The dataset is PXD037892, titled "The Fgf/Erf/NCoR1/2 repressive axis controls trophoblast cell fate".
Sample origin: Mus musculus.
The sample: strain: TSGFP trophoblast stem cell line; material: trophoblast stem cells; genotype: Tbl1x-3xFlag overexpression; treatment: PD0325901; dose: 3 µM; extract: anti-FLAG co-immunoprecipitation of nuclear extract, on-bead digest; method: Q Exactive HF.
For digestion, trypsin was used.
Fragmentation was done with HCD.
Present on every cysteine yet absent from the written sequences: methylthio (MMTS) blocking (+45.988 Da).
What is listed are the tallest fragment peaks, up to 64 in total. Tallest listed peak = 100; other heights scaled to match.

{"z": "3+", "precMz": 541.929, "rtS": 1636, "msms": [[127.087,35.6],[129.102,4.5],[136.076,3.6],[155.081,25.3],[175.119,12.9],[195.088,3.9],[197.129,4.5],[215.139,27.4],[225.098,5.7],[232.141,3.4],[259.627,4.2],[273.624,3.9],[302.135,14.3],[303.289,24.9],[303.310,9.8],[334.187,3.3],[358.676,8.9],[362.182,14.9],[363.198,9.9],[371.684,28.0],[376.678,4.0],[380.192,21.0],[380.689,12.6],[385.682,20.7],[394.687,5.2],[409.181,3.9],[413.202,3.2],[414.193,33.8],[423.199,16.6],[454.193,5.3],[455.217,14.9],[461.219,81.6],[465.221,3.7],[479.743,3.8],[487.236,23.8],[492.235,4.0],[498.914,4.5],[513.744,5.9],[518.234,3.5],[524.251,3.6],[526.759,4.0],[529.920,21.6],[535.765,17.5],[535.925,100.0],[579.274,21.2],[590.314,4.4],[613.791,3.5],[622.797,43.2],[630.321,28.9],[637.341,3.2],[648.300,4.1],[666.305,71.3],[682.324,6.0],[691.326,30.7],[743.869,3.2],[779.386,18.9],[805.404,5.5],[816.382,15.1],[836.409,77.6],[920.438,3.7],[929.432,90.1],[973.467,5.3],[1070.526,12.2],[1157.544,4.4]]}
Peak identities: 175.119 -> y1 +R; 363.198 -> y3 +ST; 492.235 -> y4 +E; 579.274 -> y5 +S; 666.305 -> y6 +S; 779.386 -> y7 +L; 836.409 -> y8 +G; 973.467 -> y9 +H; 487.236 -> y9(2+); 1070.526 -> y10 +P; 535.765 -> y10(2+); 1157.544 -> y11 +S; 622.797 -> y12(2+) +S; 691.326 -> y13(2+) +H; 461.219 -> y13(3+); 498.914 -> y14(3+) +L; 380.192 -> b3 +ELH; 394.687 -> b7(2+); 423.199 -> b8(2+) +G; 479.743 -> b9(2+) +L; 648.300 -> y6-H2O; 526.759 -> y10-H2O(2+); 613.791 -> y12-H2O(2+); 682.324 -> y13-H2O(2+); 362.182 -> b3-H2O; 385.682 -> b7-H2O(2+); 414.193 -> b8-H2O(2+); 215.139 -> a2; 535.925 -> prec-H2O(3+); 195.088 -> internal HG; 225.098 -> internal HS; 409.181 -> internal HSSP
What it could be:
1. ELHSSPHGLSSESTR | 99%
PTMs: none | Chemical formula: C66H106N22O26 | Calculated monoisotopic mass: 1622.7649 Da | Matched intensity: 64% | Bonds covered: 13 of 14 | Organism: Mus musculus | Neutral mass: 1622.765 Da